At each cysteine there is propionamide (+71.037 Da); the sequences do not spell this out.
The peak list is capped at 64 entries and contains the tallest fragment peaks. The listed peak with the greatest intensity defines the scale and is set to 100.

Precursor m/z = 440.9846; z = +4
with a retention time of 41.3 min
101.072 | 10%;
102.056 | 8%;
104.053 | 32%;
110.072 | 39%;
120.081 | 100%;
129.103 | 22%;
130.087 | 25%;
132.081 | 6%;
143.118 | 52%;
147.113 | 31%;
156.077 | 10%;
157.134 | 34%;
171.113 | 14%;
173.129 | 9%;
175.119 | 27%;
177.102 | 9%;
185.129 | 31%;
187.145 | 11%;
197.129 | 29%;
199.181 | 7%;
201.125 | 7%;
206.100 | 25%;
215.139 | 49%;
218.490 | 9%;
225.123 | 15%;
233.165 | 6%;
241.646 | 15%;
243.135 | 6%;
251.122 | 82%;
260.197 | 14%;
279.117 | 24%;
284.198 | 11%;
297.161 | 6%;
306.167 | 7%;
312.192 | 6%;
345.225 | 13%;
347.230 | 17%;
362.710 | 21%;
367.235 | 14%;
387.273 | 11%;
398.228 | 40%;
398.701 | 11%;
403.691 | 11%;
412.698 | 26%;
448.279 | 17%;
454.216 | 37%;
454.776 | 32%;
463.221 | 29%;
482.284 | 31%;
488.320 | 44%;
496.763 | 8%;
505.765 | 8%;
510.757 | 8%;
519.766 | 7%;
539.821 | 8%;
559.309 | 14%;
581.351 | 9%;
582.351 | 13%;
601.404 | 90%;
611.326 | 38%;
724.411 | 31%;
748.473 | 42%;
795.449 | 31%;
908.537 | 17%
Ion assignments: 101.072 -> immonium Q | 104.053 -> immonium M | 110.072 -> immonium H | 120.081 -> immonium F | 129.103 -> y1-H2O | 130.087 -> y1-NH3 | 147.113 -> y1 | 260.197 -> y2 | 347.230 -> y3 | 403.691 -> b7-H2O²⁺ | 412.698 -> b7²⁺ | 448.279 -> y4 | 454.216 -> b8-H2O²⁺ | 463.221 -> b8²⁺ | 510.757 -> b9-H2O²⁺ | 519.766 -> b9²⁺ | 559.309 -> y5-NH3
Leading candidate: TGFHMLHTLFQTSLK
Est. probability: 0.99
Calculated mass: 1759.9080 Da
Mass error: +0.8 ppm
Bonds covered: 7 of 14
Precursor neutral mass: 1759.909 Da

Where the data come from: Digest: trypsin. The mass spectrometer was Q Exactive.